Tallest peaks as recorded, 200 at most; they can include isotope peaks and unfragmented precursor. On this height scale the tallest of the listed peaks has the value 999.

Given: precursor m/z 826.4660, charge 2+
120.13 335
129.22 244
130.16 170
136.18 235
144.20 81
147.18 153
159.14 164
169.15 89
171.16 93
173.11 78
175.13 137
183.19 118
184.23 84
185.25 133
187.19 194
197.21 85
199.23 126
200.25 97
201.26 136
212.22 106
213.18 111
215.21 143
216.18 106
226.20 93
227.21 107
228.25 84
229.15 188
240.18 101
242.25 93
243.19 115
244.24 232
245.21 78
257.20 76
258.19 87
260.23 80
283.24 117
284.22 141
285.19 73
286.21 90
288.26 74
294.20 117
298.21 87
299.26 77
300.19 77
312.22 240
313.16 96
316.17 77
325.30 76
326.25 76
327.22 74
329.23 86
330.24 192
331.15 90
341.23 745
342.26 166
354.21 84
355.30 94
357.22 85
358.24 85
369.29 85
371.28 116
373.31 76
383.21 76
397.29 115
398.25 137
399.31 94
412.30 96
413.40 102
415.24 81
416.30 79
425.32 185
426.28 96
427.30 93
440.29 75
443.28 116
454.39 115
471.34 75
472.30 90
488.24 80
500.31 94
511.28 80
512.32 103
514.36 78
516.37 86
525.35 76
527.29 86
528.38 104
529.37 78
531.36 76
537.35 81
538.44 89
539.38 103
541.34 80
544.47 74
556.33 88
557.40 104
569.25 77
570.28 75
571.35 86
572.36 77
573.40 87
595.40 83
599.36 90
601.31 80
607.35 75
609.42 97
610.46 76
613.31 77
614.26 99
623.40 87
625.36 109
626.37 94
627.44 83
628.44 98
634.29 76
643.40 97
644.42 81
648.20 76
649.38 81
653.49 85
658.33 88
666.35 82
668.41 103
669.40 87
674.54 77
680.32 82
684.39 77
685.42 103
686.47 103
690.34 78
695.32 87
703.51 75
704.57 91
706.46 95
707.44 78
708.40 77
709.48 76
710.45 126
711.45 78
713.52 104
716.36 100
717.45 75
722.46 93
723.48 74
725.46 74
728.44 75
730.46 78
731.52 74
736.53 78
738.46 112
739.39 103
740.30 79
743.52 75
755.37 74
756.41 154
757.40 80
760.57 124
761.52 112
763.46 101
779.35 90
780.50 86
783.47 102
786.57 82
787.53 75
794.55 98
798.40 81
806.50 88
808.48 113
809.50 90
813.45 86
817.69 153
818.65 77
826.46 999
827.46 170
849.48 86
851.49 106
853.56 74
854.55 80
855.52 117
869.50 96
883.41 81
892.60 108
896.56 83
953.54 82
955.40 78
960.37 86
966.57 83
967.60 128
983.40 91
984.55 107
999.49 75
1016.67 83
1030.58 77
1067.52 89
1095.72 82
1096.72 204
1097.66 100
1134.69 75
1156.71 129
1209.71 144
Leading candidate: [Carbamidomethyl]-GNTLLEALDTIIPPK
Match confidence: 60%
Explained peaks: 147.18 y_1; 244.24 y_2; 341.23 y_3; 454.39 y_4; 783.47 y_7; 896.56 y_8; 967.60 y_9; 1096.72 y_10; 1209.71 y_11; 229.15 b_2; 330.24 b_3; 443.28 b_4; 556.33 b_5; 685.42 b_6; 756.41 b_7; 869.50 b_8; 984.55 b_9; 129.22 y_1-H2O; 226.20 y_2-H2O; 312.22 b_3-H2O; 539.38 b_5-NH3; 738.46 b_7-H2O; 851.49 b_8-H2O; 966.57 b_9-H2O; 528.38 a_5; 668.41 b_6-NH3 or y_6; 817.69 precursor-H2O++; 757.40 b_7 13C; 1097.66 y_10 13C

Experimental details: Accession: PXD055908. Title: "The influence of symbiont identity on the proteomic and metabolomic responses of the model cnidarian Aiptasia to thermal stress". Source species: Exaiptasia diaphana. Recorded for this sample: material: host tissue fraction (symbionts removed). Digestion was done with trypsin. Fragmentation was carried out by HCD, with Orbitrap Fusion Lumos as the instrument. Expect fragment mass errors of up to 0.5 m/z.